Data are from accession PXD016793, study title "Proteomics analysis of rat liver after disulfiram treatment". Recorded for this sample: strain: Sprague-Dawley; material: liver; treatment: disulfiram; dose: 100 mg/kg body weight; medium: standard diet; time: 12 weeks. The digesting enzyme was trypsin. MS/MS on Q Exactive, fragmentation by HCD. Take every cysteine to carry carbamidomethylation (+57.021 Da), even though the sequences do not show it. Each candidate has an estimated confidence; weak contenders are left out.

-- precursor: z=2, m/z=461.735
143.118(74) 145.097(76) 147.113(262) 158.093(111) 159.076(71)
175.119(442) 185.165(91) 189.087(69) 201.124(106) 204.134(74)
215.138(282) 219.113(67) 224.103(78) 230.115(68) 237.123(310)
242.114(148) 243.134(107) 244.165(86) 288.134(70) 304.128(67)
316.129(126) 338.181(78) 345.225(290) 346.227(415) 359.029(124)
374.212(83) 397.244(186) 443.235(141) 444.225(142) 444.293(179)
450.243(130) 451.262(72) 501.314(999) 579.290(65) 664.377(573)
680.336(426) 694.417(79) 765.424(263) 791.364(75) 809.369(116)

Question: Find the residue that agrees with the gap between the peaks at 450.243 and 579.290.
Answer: The gap is 129.047, which matches glutamate (E), residue mass 129.043.

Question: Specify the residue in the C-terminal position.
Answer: Arginine (R).

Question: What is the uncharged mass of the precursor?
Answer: Mass (neutral) 921.455 Da, computed as (m/z − 1.00728) × 2.

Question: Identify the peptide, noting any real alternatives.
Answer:
- LETEFQR (confident, 98%)

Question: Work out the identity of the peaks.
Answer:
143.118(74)[n/a] 145.097(76)[n/a] 147.113(262)[n/a] 158.093(111)[y1-NH3] 159.076(71)[n/a]
175.119(442)[y1] 185.165(91)[n/a] 189.087(69)[n/a] 201.124(106)[n/a] 204.134(74)[n/a]
215.138(282)[a2] 219.113(67)[n/a] 224.103(78)[n/a] 230.115(68)[n/a] 237.123(310)[n/a]
242.114(148)[n/a] 243.134(107)[b2] 244.165(86)[n/a] 288.134(70)[n/a] 304.128(67)[n/a]
316.129(126)[n/a] 338.181(78)[n/a] 345.225(290)[n/a] 346.227(415)[n/a] 359.029(124)[n/a]
374.212(83)[n/a] 397.244(186)[n/a] 443.235(141)[n/a] 444.225(142)[n/a] 444.293(179)[n/a]
450.243(130)[y3] 451.262(72)[n/a] 501.314(999)[n/a] 579.290(65)[y4] 664.377(573)[n/a]
680.336(426)[y5] 694.417(79)[n/a] 765.424(263)[n/a] 791.364(75)[y6-H2O] 809.369(116)[n/a]
Probable second peptide in the scan: ASTYGVAVR, 2+, precursor 462.25. Ions: b2 159.076, y3 345.225, y4 444.293, y5 501.314, y6 664.377, y7 765.424